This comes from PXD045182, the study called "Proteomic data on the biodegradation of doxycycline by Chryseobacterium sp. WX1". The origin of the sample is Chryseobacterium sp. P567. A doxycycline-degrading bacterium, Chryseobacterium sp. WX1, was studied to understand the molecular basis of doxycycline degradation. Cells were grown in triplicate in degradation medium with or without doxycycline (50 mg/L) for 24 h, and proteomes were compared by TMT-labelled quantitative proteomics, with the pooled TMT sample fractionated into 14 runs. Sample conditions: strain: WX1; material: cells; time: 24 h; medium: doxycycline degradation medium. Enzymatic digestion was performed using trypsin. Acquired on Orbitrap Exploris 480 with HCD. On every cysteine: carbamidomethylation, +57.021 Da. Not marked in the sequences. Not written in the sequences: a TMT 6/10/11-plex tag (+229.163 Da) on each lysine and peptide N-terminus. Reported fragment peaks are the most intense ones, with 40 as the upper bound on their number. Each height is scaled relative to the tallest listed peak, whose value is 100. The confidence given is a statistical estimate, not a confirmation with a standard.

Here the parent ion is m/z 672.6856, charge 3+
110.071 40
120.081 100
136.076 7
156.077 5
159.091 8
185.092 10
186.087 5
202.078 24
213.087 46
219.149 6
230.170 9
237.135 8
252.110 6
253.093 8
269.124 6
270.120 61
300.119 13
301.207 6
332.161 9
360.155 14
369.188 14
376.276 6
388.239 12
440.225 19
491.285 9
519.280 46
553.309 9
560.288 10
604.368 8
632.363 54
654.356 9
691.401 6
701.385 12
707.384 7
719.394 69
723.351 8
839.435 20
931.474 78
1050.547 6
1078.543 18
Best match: ASMISPDFVGQTIAVHN
Estimated confidence: high
Close rivals: none
Chemical formula: C86[13C]4H143N22[15N]O27S; Calculated mass: 2015.0349 Da; Intensity explained: 89%; Measured neutral mass: 2015.035 Da; Specificity: one end was not made by the enzyme
Fragment ions: H immonium at 110.071, F immonium at 120.081, int. SP at 185.092, int. GQ at 186.087, int. PD at 213.087, tag ion at 230.170, int. VH at 237.135, y2-H2O at 252.110, y2-NH3 at 253.093, y2 at 270.120, int. SPD at 300.119, b1 at 301.207, int. SMI at 332.161, int. PDF at 360.155, y3 at 369.188, b2 at 388.239, y4 at 440.225, a3 at 491.285, b3 at 519.280, y5 at 553.309, a4 at 604.368, b4 at 632.363, y6 at 654.356, a5 at 691.401, b5-H2O at 701.385, b5 at 719.394, y8 at 839.435, b7 at 931.474, a8 at 1050.547, b8 at 1078.543